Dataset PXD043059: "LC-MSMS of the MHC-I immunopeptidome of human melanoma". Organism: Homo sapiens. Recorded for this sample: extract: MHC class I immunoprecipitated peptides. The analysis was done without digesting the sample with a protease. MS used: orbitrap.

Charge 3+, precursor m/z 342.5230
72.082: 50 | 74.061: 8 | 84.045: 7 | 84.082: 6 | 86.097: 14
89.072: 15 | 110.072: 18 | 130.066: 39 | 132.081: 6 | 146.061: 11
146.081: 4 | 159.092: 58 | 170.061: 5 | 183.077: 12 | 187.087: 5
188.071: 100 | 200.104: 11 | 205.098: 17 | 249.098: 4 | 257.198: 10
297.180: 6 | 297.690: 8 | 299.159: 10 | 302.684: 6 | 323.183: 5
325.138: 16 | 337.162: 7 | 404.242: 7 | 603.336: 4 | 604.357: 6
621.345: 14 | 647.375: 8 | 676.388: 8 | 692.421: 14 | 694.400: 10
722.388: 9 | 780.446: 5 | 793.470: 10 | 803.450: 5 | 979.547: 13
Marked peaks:
| m/z | ion |
|---|---|
| 72.082 | immonium V |
| 74.061 | immonium T |
| 84.045 | immonium Q-NH3 |
| 84.082 | immonium K-NH3 |
| 110.072 | immonium H |
| 159.092 | immonium W |
| 183.077 | b2-NH3 |
| 187.087 | y1-H2O |
| 200.104 | b2 |
| 205.098 | y1 |
| 323.183 | internal HGK |
| 337.162 | b3 |
| 603.336 | b6-H2O |
| 621.345 | b6 |
| 803.450 | b8-H2O |
Proposed peptides:
1. AQHGKVVTW (almost certain)
Molecular formula: C47H72N14O12; Monoisotopic mass: 1024.5454 Da; Matched intensity: 40%; Taxon: Homo sapiens